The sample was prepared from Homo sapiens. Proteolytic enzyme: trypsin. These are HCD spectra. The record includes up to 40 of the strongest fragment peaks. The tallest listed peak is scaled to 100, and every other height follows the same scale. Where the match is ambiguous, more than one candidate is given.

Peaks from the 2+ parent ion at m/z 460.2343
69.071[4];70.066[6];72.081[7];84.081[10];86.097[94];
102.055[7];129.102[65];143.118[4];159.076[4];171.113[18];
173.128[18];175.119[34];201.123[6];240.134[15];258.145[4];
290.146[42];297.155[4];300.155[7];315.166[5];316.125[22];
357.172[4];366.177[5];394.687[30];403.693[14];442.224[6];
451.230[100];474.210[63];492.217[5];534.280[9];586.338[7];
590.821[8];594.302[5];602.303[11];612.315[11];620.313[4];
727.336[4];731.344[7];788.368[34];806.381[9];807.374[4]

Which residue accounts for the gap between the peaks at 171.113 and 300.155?
Gap 129.042: glutamate (E), residue mass 129.043.

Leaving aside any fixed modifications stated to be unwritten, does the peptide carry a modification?
Yes. Modification(s): oxidation on W5.

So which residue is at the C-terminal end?
That is arginine (R).

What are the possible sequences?
IGEKW(ox)DR
Conf.: 90%

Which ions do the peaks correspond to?
175.119 = y1, 290.146 = y2, 492.217 = y3, 620.313 = y4, 806.381 = y6, 403.693 = y6^2, 171.113 = b2, 300.155 = b3, 474.210 = y3-H2O, 602.303 = y4-H2O, 731.344 = y5-H2O, 366.177 = y5-H2O^2, 788.368 = y6-H2O, 394.687 = y6-H2O^2, 612.315 = b5-H2O, 727.336 = b6-H2O, 143.118 = a2, 451.230 = parent-H2O^2, 240.134 = internal EK-H2O, 258.145 = internal EK, 297.155 = internal GEK-H2O, 315.166 = internal GEK, 84.081 = imm K-NH3, 86.097 = imm L/I, 102.055 = imm E

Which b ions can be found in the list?
b2 and b3.

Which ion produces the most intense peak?
m/z 451.230 is assigned as parent-H2O^2, that is, the whole peptide after loss of water.